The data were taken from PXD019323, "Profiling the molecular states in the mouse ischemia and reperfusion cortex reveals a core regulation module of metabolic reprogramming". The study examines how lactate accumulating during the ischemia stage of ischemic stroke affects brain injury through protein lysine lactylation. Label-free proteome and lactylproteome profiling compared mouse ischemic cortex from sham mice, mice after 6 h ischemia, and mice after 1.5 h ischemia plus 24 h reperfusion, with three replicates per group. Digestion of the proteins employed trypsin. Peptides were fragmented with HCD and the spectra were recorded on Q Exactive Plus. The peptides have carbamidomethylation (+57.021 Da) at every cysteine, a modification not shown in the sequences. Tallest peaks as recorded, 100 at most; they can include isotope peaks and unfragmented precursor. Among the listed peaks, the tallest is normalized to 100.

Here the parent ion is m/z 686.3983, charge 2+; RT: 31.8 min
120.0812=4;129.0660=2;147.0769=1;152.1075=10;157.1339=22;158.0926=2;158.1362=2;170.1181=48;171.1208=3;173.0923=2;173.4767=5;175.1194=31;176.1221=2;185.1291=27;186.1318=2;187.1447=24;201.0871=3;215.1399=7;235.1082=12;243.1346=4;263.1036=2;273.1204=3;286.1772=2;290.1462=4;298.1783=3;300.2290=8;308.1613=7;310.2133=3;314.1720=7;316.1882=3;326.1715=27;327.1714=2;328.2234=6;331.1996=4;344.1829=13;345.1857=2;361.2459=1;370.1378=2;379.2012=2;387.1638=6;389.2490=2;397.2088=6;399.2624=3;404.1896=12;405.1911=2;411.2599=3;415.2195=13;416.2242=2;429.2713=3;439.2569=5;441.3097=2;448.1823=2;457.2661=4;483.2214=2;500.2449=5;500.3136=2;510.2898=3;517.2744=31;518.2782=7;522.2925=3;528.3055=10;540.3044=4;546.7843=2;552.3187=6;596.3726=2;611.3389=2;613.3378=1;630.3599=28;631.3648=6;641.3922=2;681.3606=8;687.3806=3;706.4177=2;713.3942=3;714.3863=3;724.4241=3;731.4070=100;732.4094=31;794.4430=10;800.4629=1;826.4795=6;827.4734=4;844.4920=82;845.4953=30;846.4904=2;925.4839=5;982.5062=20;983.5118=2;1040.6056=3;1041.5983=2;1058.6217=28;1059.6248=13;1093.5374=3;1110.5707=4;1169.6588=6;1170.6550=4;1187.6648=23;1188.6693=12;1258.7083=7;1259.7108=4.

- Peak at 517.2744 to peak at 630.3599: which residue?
  The spacing of 113.0855 matches leucine or isoleucine (L/I), whose residue mass is 113.0841.

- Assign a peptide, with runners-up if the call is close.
  LAEK[hydroxyisobutyryl]LTILNDR, strong

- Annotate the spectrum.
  {"175.1194": "y1", "290.1462": "y2", "404.1896": "y3", "517.2744": "y4", "630.3599": "y5", "731.4070": "y6", "844.4920": "y7", "1058.6217": "y8", "1187.6648": "y9", "1258.7083": "y10", "185.1291": "b2", "314.1720": "b3", "528.3055": "b4", "641.3922": "b5", "158.0926": "y1-NH3", "273.1204": "y2-NH3", "387.1638": "y3-NH3", "500.2449": "y4-NH3", "613.3378": "y5-NH3", "713.3942": "y6-H2O", "714.3863": "y6-NH3", "826.4795": "y7-H2O", "1040.6056": "y8-H2O", "1169.6588": "y9-H2O", "510.2898": "b4-H2O", "724.4241": "b6-H2O", "157.1339": "a2", "286.1772": "a3", "173.0923": "internal-AE-CO", "187.1447": "internal-LT-CO", "201.0871": "internal-AE", "215.1399": "internal-LT", "300.2290": "internal-K[hydroxyisobutyryl]L-CO", "316.1882": "internal-EK[hydroxyisobutyryl]-CO", "326.1715": "internal-EK[hydroxyisobutyryl]-H2O", "328.2234": "internal-K[hydroxyisobutyryl]L", "344.1829": "internal-EK[hydroxyisobutyryl]", "397.2088": "internal-AEK[hydroxyisobutyryl]-H2O", "411.2599": "internal-K[hydroxyisobutyryl]LT-H2O", "415.2195": "internal-AEK[hydroxyisobutyryl]", "429.2713": "internal-K[hydroxyisobutyryl]LT", "439.2569": "internal-EK[hydroxyisobutyryl]L-H2O", "441.3097": "internal-LTIL", "457.2661": "internal-EK[hydroxyisobutyryl]L", "158.1362": "a2 13C", "176.1221": "y1 13C", "186.1318": "b2 13C", "327.1714": "internal-EK[hydroxyisobutyryl]-H2O 13C", "345.1857": "internal-EK[hydroxyisobutyryl] 13C", "405.1911": "y3 13C", "416.2242": "internal-AEK[hydroxyisobutyryl] 13C", "518.2782": "y4 13C", "631.3648": "y5 13C", "732.4094": "y6 13C", "845.4953": "y7 13C", "1059.6248": "y8 13C", "1170.6550": "y9-H2O 13C", "1188.6693": "y9 13C", "1259.7108": "y10 13C"}

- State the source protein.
  Nck-associated protein 1 (Nckap1, P28660), residues 13 to 23; the same sequence is also encoded elsewhere (other genes: 1).